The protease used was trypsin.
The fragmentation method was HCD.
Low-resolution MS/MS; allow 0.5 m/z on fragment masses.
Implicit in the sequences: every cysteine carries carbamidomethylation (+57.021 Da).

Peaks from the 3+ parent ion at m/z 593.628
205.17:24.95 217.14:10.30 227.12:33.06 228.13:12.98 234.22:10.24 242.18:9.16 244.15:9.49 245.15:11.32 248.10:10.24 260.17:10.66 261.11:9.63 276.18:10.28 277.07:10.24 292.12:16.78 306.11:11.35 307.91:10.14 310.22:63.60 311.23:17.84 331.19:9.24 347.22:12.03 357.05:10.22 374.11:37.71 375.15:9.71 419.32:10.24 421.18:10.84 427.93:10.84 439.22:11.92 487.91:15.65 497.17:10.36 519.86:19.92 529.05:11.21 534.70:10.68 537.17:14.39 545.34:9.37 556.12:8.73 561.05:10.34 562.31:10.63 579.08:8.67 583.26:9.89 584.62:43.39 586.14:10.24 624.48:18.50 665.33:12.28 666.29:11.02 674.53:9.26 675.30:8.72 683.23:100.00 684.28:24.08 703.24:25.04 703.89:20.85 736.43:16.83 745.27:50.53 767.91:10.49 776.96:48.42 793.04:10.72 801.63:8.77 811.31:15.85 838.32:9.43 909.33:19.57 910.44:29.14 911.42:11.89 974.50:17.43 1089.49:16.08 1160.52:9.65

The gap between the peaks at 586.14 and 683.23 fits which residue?
The spacing of 97.09 matches proline (P), whose residue mass is 97.05.

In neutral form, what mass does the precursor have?
It is 1777.862 Da, since (m/z − 1.00728) × 3 gives that value.

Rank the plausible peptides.
LIM[Oxidation]GTSADYKPFEYK
Probability correct: 0.99

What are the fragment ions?
b2 (227.12), y2-H2O (292.12), y2 (310.22), b3 (374.11), b3 isotope (375.15), y3-H2O (421.18), y3 (439.22), y7++ (487.91), y8++ (545.34), y14+++ (556.12), y4 (586.14), y10++ (624.48), y5-H2O (665.33), y5 (683.23), y5 isotope (684.28), y12++ (703.24), y13++ (776.96), y6 (811.31), y7 (974.50), y8 (1089.49), y9 (1160.52)

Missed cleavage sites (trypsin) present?
Zero missed sites.

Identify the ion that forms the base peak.
The ion y5 gives the peak at m/z 683.23; it corresponds to the last 5 residues (PFEYK), charge 1+.

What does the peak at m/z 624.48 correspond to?
m/z 624.48 is due to y10++, that is, the last 10 residues (SADYKPFEYK), charge 2+.